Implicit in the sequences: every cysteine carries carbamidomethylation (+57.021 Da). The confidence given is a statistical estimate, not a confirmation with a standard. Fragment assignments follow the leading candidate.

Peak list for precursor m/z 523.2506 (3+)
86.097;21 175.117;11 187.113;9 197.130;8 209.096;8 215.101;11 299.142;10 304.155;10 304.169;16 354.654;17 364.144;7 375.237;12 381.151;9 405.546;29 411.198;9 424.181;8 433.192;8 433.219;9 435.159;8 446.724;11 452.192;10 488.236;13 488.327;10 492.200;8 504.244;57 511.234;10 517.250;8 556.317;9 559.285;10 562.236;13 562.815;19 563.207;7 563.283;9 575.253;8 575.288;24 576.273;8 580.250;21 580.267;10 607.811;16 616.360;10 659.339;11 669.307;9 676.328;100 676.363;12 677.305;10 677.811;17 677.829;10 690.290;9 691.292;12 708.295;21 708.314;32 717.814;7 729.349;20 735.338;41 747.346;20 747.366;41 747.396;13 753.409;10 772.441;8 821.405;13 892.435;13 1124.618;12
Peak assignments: y1 +R 175.12; y4 +AEE 504.24; y5 +A 575.29; y6 +T 676.33; y7 +A 747.37; b3 +QDH 381.15; b4 +A 452.19; b5 +Q 580.25; b6 +Q 708.31; b6++ 354.65; b7 +L 821.41; b7++ 411.20; b8 +A 892.44; b8++ 446.72; y7-H2O 729.35; b4-NH3 435.16; b5-H2O 562.24; b6-H2O 690.29; b6-NH3 691.29; b9-H2O++ 488.24; precursor-H2O+++ 517.25; Imm-L/I 86.10
Ranked matches:
#1 QDHAQQLATAAEER [secure]
Chemical formula: C63H102N22O25
Monoisotopic mass: 1566.7386 Da
Bonds covered: 9 of 13
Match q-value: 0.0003
Taxon: Homo sapiens
Observed mass: 1566.730 Da
Residues whose order the peaks leave open: Q1-H3, A11-E13

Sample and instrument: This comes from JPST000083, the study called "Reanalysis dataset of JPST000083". Taxonomy: Homo sapiens. iPSC protein digest analysed without prefractionation on a two-meter monolithic silica C18 capillary column coupled to a TripleTOF 5600; data searched with ProteinPilot, X!Tandem and Comet against UniProt/Swiss-Prot human. The peptides come from proteins digested with trypsin. Instrument | TripleTOF 5600.